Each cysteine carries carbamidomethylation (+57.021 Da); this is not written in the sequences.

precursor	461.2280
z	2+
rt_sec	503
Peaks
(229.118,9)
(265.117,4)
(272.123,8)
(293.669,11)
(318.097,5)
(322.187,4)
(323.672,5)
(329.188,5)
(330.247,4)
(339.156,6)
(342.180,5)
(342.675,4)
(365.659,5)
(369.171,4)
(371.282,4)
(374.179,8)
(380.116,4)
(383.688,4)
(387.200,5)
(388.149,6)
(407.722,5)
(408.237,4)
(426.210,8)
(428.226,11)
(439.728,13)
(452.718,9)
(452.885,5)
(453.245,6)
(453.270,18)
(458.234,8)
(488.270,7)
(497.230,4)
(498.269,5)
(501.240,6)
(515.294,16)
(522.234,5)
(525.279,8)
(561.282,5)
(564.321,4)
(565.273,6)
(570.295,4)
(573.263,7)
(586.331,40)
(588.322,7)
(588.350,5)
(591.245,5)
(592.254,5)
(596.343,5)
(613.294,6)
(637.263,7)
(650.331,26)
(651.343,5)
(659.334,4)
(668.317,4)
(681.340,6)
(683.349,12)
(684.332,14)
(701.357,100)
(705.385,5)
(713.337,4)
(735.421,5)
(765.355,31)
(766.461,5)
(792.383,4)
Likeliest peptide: unknown

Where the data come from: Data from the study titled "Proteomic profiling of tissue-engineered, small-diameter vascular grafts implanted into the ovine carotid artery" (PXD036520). Material from Ovis aries was analysed. The digestion used trypsin. The peptides were measured on timsTOF Pro.